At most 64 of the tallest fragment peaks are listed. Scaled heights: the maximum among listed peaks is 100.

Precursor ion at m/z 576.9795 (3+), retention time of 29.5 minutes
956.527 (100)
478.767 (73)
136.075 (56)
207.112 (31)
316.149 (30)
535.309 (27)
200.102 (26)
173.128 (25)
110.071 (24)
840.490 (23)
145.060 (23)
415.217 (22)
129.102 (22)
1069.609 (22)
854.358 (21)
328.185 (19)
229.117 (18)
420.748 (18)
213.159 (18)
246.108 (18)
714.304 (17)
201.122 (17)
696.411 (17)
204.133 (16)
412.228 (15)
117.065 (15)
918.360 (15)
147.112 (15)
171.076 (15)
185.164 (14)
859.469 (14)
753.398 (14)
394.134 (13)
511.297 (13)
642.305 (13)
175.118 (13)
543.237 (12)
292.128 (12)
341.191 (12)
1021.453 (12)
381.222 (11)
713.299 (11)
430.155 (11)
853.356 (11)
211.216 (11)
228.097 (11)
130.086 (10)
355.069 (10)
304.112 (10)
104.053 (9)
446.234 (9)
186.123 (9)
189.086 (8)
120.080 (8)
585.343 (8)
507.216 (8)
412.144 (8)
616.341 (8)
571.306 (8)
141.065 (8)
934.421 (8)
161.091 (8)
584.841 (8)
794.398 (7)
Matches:
* SGTSDIVLPHK[Carbamidomethyl]VPHGK (0.45)
* SGTSDIVLPH[Carbamidomethyl]KVPHGK (0.25)
The doubt is over which residue is modified.
Neutral mass: 1727.917 Da
Peak identities for the leading candidate: y1 147.112, y2 204.133, y3 341.191, y7 859.469, y8 956.527, y8²⁺ 478.767, y9 1069.609, y9²⁺ 535.309, y10²⁺ 584.841, b2 145.060, b3 246.108, y1-H2O 129.102, y1-NH3 130.086, y2-H2O 186.123, b3-H2O 228.097, b5-H2O 430.155, b6-H2O 543.237, b7-H2O 642.305, a2 117.065, prec-NH3³⁺ 571.306, internal-TSD 304.112, internal-SDI 316.149, internal-DIV 328.185, internal-SDIV 415.217, imm. H 110.071, y10²⁺+i 585.343

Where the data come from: Origin (species): Actinia fragacea. Protein digestion was performed with trypsin. Instrument: Q Exactive HF (fragmentation by HCD).